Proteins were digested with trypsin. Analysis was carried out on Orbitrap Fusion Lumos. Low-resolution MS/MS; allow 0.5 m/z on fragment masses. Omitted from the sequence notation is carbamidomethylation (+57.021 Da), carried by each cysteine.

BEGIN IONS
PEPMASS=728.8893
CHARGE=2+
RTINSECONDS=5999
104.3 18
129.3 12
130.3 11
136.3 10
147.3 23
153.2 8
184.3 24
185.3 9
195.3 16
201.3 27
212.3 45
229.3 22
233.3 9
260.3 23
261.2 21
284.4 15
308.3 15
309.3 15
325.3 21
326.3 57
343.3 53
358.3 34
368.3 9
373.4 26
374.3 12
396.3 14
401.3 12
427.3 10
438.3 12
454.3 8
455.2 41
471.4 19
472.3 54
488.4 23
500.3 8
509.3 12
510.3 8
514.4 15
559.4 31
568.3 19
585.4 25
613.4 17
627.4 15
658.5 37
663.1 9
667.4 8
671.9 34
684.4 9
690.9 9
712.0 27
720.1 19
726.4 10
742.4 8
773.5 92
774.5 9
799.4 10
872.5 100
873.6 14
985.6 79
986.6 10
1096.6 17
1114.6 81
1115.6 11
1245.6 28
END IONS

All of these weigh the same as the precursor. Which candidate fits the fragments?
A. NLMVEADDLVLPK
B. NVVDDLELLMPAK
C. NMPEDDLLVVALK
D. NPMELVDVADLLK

Final answer: D, NPMELVDVADLLK. The number of matched b and y ions is 7 for A, 4 for B, 7 for C and 18 for D.

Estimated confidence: 0.99
Annotated peaks: 104.3: imm(M), 129.3: y1-H2O, 147.3: y1, 184.3: a2, 195.3: b2-NH3, 212.3: b2, 260.3: y2, 325.3: b3-H2O, 326.3: b3-NH3, 343.3: b3, 373.4: y3, 454.3: b4-H2O, 455.2: b4-NH3, 471.4: y4-NH3, 472.3: b4, 488.4: y4, 559.4: y5, 568.3: b5-NH3, 585.4: b5, 658.5: y6, 667.4: b6-NH3, 671.9: y12 2+, 684.4: b6, 720.1: prec-H2O 2+, 773.5: y7, 774.5: y7 isotope, 799.4: b7, 872.5: y8, 873.6: y8 isotope, 985.6: y9, 986.6: y9 isotope, 1114.6: y10, 1115.6: y10 isotope, 1245.6: y11